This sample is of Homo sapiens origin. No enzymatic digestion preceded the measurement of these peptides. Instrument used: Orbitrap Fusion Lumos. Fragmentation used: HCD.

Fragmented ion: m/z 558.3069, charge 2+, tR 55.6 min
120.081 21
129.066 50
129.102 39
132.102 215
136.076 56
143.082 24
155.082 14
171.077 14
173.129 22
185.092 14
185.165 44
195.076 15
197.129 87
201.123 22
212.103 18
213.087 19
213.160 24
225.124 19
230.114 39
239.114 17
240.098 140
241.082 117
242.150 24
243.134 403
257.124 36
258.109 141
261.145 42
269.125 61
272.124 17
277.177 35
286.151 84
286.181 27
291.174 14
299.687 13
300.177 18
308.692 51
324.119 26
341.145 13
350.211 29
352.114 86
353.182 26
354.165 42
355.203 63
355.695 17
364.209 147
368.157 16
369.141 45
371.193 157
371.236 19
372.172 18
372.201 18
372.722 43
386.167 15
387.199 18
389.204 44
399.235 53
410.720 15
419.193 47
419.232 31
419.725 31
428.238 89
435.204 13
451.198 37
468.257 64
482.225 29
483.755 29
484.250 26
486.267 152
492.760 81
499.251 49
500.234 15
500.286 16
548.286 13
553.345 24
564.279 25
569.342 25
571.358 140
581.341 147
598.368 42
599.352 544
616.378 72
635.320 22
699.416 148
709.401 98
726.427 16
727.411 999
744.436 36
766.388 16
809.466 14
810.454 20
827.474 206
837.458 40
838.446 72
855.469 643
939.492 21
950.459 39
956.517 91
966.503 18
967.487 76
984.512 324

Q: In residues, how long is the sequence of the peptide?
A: 9 residues in total.

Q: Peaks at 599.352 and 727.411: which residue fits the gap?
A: Difference 128.059, in line with glutamine (Q) (residue mass 128.059).

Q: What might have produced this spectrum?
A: ERISLQQEL (prob. 99%)

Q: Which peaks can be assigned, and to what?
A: 132.102 [y1] | 173.129 [internal IS-CO] | 201.123 [internal IS] | 230.114 [internal QE-CO] | 240.098 [internal QE-H2O] | 242.150 [internal LQ] | 243.134 [y2-H2O] | 257.124 [internal QQ] | 258.109 [internal QE] | 261.145 [y2] | 269.125 [b2-NH3] | 286.151 [b2] | 291.174 [b5-H2O++] | 300.177 [b5++] | 355.203 [b6-H2O++] | 355.695 [b6-NH3++] | 364.209 [b6++] | 368.157 [internal QQE-H2O] | 371.193 [y3-H2O] | 386.167 [internal QQE] | 389.204 [y3] | 399.235 [b3] | 419.232 [b7-H2O++] | 419.725 [b7-NH3++] | 428.238 [b7++] | 468.257 [b4-H2O] | 483.755 [b8-H2O++] | 484.250 [b8-NH3++] | 486.267 [b4] | 492.760 [b8++] | 499.251 [y4-H2O] | 500.234 [y4-NH3] | 571.358 [a5] | 581.341 [b5-H2O] | 599.352 [b5] | 699.416 [a6] | 709.401 [b6-H2O] | 727.411 [b6] | 827.474 [a7] | 837.458 [b7-H2O] | 838.446 [b7-NH3] | 855.469 [b7] | 956.517 [a8] | 966.503 [b8-H2O] | 967.487 [b8-NH3] | 984.512 [b8]